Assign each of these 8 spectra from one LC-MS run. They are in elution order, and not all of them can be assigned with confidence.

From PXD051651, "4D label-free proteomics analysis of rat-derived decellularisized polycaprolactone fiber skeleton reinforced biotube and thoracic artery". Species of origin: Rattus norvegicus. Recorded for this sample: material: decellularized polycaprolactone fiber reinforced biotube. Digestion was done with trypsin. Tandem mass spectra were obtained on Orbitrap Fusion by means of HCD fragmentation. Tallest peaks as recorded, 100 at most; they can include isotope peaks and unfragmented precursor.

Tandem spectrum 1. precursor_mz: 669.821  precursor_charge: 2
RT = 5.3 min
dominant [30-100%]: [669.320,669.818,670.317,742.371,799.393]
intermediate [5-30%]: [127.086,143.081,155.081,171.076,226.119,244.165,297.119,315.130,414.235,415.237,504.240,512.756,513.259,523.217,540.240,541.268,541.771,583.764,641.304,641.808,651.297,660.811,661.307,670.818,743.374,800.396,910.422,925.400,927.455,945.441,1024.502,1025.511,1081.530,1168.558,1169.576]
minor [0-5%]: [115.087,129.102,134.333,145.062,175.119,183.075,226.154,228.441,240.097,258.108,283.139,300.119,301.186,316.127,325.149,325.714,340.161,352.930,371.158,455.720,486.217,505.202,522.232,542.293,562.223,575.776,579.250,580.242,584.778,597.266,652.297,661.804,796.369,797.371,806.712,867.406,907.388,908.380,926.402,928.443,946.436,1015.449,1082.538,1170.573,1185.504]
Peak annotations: 244.165 = y2 +PK | 301.186 = y3 +G | 414.235 = y4 +P(ox) | 542.293 = y6 +GA | 742.371 = y8 +P(ox)S | 799.393 = y9 +G | 927.455 = y10 +Q | 1024.502 = y11 +P | 512.756 = y11++ | 1081.530 = y12 +G | 541.268 = y12++ | 1168.558 = y13 +S | 584.778 = y13++ | 641.304 = y14++ +P(ox) | 171.076 = b2 +GP(ox) | 258.108 = b3 +S | 315.130 = b4 +G | 540.240 = b6 +PQ | 597.266 = b7 +G | 925.400 = b11 | 129.102 = y1-H2O | 226.154 = y2-H2O | 910.422 = y10-NH3 | 455.720 = y10-NH3++ | 504.240 = y11-NH3++ | 575.776 = y13-H2O++ | 240.097 = b3-H2O | 297.119 = b4-H2O | 522.232 = b6-H2O | 523.217 = b6-NH3 | 579.250 = b7-H2O | 580.242 = b7-NH3 | 907.388 = b11-H2O | 908.380 = b11-NH3 | 143.081 = a2 | 660.811 = parent-H2O++ | 669.818 = parent++ | 127.086 = GP-CO internal | 145.062 = SG internal | 155.081 = GP internal | 226.119 = PQ internal | 283.139 = GPQ internal | 340.161 = GPQG internal | 415.237 = y4 isotope | 513.259 = y11++ isotope | 541.771 = y12++ isotope | 641.808 = y14++ isotope | 661.307 = parent-H2O++ isotope | 661.804 = parent-H2O++ 2nd isotope | 670.317 = parent++ isotope | 670.818 = parent++ 2nd isotope | 743.374 = y8 isotope | 800.396 = y9 isotope | 926.402 = b11 isotope | 1025.511 = y11 isotope | 1082.538 = y12 isotope
Interpretation: GP(ox)SGPQGP(ox)SGAP(ox)GPK
How sure: leaning
Runners-up: n/a

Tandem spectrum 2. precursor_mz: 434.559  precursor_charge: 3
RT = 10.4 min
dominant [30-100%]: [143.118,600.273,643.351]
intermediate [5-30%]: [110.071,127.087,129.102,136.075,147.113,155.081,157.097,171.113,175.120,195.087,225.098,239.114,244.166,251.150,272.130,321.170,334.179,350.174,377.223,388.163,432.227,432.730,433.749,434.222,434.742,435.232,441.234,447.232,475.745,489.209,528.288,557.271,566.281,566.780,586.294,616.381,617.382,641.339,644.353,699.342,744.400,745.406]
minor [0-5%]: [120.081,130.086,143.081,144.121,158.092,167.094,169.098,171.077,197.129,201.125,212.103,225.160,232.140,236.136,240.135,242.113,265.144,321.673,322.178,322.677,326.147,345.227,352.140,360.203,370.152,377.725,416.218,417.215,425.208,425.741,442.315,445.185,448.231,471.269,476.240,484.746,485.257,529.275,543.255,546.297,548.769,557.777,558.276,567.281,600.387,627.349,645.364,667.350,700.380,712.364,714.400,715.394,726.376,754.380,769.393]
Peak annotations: 175.120 = y1 +R | 232.140 = y2 +G | 360.203 = y3 +Q | 447.232 = y4 +S | 546.297 = y5 +V | 643.351 = y6 +P | 744.400 = y7 +T | 441.234 = y8++ +H | 484.746 = y9++ +S | 566.281 = y10++ +Y | 171.113 = b2 +GI | 334.179 = b3 +Y | 158.092 = y1-NH3 | 528.288 = y5-H2O | 529.275 = y5-NH3 | 265.144 = y5-NH3++ | 432.227 = y8-H2O++ | 475.745 = y9-H2O++ | 476.240 = y9-NH3++ | 557.271 = y10-H2O++ | 143.118 = a2 | 197.129 = PV internal | 225.098 = SH internal | 239.114 = HT internal | 326.147 = SHT internal | 370.152 = YSH-H2O internal | 388.163 = YSH internal | 435.232 = HTPV internal | 489.209 = YSHT internal | 110.071 = immonium H | 136.075 = immonium Y | 144.121 = a2 isotope | 432.730 = y8-H2O++ isotope | 448.231 = y4 isotope | 557.777 = y10-H2O++ isotope | 558.276 = y10-H2O++ 2nd isotope | 566.780 = y10++ isotope | 567.281 = y10++ 2nd isotope | 644.353 = y6 isotope | 745.406 = y7 isotope
Interpretation: GIYSHTPVSQGR
How sure: confident
Runners-up: n/a

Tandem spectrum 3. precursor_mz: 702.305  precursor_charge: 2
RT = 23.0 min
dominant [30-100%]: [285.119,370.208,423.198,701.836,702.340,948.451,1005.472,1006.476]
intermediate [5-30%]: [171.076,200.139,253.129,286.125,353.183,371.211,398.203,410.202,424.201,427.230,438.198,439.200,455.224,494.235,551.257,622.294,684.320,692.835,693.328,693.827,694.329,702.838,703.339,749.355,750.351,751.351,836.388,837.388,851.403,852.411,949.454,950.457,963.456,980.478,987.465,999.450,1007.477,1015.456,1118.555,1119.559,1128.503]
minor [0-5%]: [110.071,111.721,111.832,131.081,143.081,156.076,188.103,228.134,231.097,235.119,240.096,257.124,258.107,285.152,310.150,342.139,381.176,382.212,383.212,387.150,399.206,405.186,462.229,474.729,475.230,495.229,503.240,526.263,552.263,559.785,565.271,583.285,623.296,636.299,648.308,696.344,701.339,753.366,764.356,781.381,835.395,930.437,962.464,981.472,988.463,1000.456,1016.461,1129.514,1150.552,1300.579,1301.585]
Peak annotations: 462.229 = y4 | 648.308 = y5 +W | 749.355 = y6 +T | 836.388 = y7 +S | 999.450 = y8 +Y | 258.107 = b3-H2O | 387.150 = b4-H2O | 837.388 = y7 isotope | 1000.456 = y8 isotope
Interpretation: SSTEYSTWAESR
How sure: fairly confident
Runners-up: n/a

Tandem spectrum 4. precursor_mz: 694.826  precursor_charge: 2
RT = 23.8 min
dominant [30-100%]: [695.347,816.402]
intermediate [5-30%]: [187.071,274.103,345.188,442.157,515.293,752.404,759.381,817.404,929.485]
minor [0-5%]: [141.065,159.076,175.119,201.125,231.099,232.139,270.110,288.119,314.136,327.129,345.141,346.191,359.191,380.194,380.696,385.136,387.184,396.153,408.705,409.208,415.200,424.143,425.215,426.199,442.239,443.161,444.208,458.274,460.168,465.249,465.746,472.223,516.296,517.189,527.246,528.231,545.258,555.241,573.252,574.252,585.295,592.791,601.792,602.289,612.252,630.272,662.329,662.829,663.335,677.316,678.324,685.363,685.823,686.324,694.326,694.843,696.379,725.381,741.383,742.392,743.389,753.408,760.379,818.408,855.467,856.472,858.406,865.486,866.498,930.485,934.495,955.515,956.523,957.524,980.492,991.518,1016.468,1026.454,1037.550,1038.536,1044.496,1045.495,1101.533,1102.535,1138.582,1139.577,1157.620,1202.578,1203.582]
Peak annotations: 175.119 = y1 +R | 232.139 = y2 +G | 345.188 = y3 +P(ox) | 458.274 = y4 +L | 515.293 = y5 +G | 662.329 = y6 +M(ox) | 759.381 = y7 +P | 380.194 = y7++ | 816.402 = y8 +G | 408.705 = y8++ | 929.485 = y9 +I | 465.249 = y9++ | 1101.533 = y11 +GD | 1202.578 = y12 +T | 601.792 = y12++ | 187.071 = b2 +GE | 288.119 = b3 +T | 345.141 = b4 +G | 460.168 = b5 +D | 573.252 = b6 +I | 630.272 = b7 +G | 752.404 = y8-CH4SO | 865.486 = y9-CH4SO | 1138.582 = y12-CH4SO | 592.791 = y12-H2O++ | 270.110 = b3-H2O | 327.129 = b4-H2O | 442.157 = b5-H2O | 555.241 = b6-H2O | 1026.454 = b11-H2O | 159.076 = a2 | 545.258 = a6 | 662.829 = parent-CH4SO++ | 685.823 = parent-H2O++ | 231.099 = ET internal | 274.103 = TGD internal | 387.184 = TGDI internal | 415.200 = IGPM(ox) internal | 346.191 = y3 isotope | 380.696 = y7++ isotope | 409.208 = y8++ isotope | 443.161 = b5-H2O isotope | 465.746 = y9++ isotope | 516.296 = y5 isotope | 574.252 = b6 isotope | 602.289 = y12++ isotope | 663.335 = parent-CH4SO++ isotope | 686.324 = parent-H2O++ isotope | 753.408 = y8-CH4SO isotope | 760.379 = y7 isotope | 817.404 = y8 isotope | 818.408 = y8 2nd isotope | 930.485 = y9 isotope | 1102.535 = y11 isotope | 1139.577 = y12-CH4SO isotope | 1203.582 = y12 isotope
Interpretation: GETGDIGPM(ox)GLP(ox)GR
How sure: fairly confident
Runners-up: n/a

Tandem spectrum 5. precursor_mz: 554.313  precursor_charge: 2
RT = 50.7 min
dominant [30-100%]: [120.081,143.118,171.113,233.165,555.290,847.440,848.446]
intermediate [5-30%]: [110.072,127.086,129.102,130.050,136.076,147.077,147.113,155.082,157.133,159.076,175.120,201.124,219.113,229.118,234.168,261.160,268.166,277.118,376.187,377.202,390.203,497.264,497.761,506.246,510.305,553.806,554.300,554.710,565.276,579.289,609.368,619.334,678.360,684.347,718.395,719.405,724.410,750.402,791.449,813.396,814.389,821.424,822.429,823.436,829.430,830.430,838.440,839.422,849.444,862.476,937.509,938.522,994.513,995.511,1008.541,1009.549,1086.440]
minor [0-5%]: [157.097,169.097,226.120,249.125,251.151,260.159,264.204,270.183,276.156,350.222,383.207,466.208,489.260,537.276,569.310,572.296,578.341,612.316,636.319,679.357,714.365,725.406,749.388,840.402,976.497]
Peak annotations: 147.077 = y1 +Q | 260.159 = y2 +L | 510.305 = y4 +HL | 609.368 = y5 +V | 724.410 = y6 +D | 838.440 = y7 +N | 937.509 = y8 +V | 1008.541 = y9 +A | 171.113 = b2 +VA | 270.183 = b3 +V | 130.050 = y1-NH3 | 821.424 = y7-NH3 | 143.118 = a2 | 466.208 = NDVH internal | 110.072 = immonium H | 1009.549 = y9 isotope
Interpretation: VAVNDVHLLQ
How sure: confident
Runners-up: n/a

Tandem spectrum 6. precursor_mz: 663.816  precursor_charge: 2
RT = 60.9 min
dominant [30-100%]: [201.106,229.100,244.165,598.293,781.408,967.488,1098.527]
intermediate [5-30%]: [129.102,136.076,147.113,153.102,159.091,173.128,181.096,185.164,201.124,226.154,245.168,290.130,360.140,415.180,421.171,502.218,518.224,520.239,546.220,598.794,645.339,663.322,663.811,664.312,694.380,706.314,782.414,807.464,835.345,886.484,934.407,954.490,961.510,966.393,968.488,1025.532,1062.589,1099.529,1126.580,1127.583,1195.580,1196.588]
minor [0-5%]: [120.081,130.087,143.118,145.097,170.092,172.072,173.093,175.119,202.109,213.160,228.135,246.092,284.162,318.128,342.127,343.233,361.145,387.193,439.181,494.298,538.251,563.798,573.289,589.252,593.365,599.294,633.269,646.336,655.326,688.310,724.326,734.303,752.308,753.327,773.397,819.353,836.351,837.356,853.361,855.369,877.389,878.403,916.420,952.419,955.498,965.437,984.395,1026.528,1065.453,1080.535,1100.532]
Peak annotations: 147.113 = y1 +K | 244.165 = y2 +P | 343.233 = y3 +V | 694.380 = y6 +SYT | 781.408 = y7 +S | 967.488 = y8 +W | 1098.527 = y9 +M | 1195.580 = y10 +P | 598.293 = y10++ | 229.100 = b2 +MP | 360.140 = b3 +M | 546.220 = b4 +W | 984.395 = b8 | 129.102 = y1-H2O | 130.087 = y1-NH3 | 226.154 = y2-H2O | 342.127 = b3-H2O | 966.393 = b8-H2O | 1065.453 = b9-H2O | 201.106 = a2 | 518.224 = a4 | 663.811 = parent++ | 173.128 = TV-CO internal | 201.124 = TV internal | 290.130 = MW-CO internal | 318.128 = MW internal | 415.180 = PMW internal | 439.181 = SSYT internal | 752.308 = PMWSSY internal | 136.076 = immonium Y | 159.091 = immonium W | 202.109 = a2 isotope | 245.168 = y2 isotope | 361.145 = b3 isotope | 598.794 = y10++ isotope | 599.294 = y10++ 2nd isotope | 664.312 = parent++ isotope | 782.414 = y7 isotope | 968.488 = y8 isotope | 1099.529 = y9 isotope | 1100.532 = y9 2nd isotope | 1196.588 = y10 isotope
Interpretation: MPMWSSYTVPK
How sure: confident
Runners-up: n/a

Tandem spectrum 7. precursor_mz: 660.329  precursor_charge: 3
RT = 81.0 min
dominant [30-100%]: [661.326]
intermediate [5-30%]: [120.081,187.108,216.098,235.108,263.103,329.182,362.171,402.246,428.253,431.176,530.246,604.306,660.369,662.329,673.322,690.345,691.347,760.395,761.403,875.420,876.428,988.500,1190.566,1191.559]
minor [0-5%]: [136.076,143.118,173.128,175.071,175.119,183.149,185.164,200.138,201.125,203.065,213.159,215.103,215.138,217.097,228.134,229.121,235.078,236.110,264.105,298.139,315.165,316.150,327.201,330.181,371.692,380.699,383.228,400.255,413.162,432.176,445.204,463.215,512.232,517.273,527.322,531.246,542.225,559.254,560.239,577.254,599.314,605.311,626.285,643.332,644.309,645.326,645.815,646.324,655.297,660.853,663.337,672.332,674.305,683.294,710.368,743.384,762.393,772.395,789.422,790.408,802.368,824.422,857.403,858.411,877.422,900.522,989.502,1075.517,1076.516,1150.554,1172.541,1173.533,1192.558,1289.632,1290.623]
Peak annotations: 175.119 = y1 +R | 402.246 = y3 +NI | 517.273 = y4 +D | 604.306 = y5 +S | 760.395 = y7 +VG | 380.699 = y7++ | 875.420 = y8 +D | 988.500 = y9 +L | 1190.566 = y11 +N(deam)S | 1289.632 = y12 +V | 645.326 = y12++ | 263.103 = b2 +DF | 362.171 = b3 +V | 463.215 = b4 +T | 690.345 = b6 +NL | 789.422 = b7 +V | 371.692 = y7-H2O++ | 857.403 = y8-H2O | 1172.541 = y11-H2O | 445.204 = b4-H2O | 559.254 = b5-H2O | 560.239 = b5-NH3 | 672.332 = b6-H2O | 673.322 = b6-NH3 | 772.395 = b7-NH3 | 235.108 = a2 | 173.128 = VT-CO internal | 175.071 = N(deam)S-CO internal | 185.164 = LV-CO internal | 187.108 = VN(deam)-CO internal | 200.138 = NL-CO internal | 201.125 = VT internal | 203.065 = N(deam)S internal | 213.159 = LV internal | 215.103 = VN(deam) internal | 216.098 = TN internal | 228.134 = NL internal | 229.121 = LD internal | 298.139 = N(deam)SL-H2O internal | 315.165 = VTN internal | 316.150 = N(deam)SL internal | 327.201 = NLV internal | 329.182 = TNL internal | 428.253 = VTNL internal | 431.176 = N(deam)SLD internal | 120.081 = immonium F | 236.110 = a2 isotope | 264.105 = b2 isotope | 432.176 = N(deam)SLD internal isotope | 605.311 = y5 isotope | 691.347 = b6 isotope | 761.403 = y7 isotope | 876.428 = y8 isotope | 989.502 = y9 isotope | 1191.559 = y11 isotope | 1192.558 = y11 2nd isotope
Interpretation: DFVTNLVN(deam)SLDVGSDNIR
How sure: fairly confident
Runners-up: n/a

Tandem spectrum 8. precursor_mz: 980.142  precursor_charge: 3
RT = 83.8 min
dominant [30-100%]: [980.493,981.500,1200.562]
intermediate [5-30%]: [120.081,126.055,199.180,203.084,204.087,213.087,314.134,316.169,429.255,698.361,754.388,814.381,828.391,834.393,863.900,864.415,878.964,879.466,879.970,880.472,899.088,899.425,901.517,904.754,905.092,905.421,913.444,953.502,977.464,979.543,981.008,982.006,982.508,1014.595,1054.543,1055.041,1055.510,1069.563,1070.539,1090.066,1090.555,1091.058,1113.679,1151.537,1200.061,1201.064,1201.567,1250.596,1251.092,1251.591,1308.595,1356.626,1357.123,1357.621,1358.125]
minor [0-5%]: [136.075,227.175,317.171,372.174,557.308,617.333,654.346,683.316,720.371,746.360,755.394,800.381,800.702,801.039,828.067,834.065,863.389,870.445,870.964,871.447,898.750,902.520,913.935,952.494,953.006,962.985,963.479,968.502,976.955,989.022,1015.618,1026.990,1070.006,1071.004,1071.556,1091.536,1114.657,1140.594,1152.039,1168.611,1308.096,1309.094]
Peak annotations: 698.361 = y7 | 863.389 = y17++ | 976.955 = y19++ +NI | 1070.006 = y21++ +SV | 1151.537 = y22++ +Y | 1200.061 = y23++ +P | 1250.596 = y24++ +T | 1308.096 = y25++ +D | 1356.626 = y26++ +P | 904.754 = y26+++ | 227.175 = b2 +LI | 968.502 = b9-H2O | 199.180 = a2 | 314.134 = PDT internal | 136.075 = immonium Y | 905.092 = y26+++ isotope | 905.421 = y26+++ 2nd isotope | 977.464 = y19++ isotope | 1152.039 = y22++ isotope | 1200.562 = y23++ isotope | 1201.064 = y23++ 2nd isotope | 1201.567 = y23++ 3rd isotope | 1251.092 = y24++ isotope | 1251.591 = y24++ 2nd isotope | 1308.595 = y25++ isotope | 1309.094 = y25++ 2nd isotope | 1357.123 = y26++ isotope | 1357.621 = y26++ 2nd isotope | 1358.125 = y26++ 3rd isotope
Interpretation: LIPDTPYSVNIVALYSDGEGNPSPGQGR and a sodium ion in place of a proton (+21.982 Da), position not fixed by the fragments
How sure: tentative
Runners-up: n/a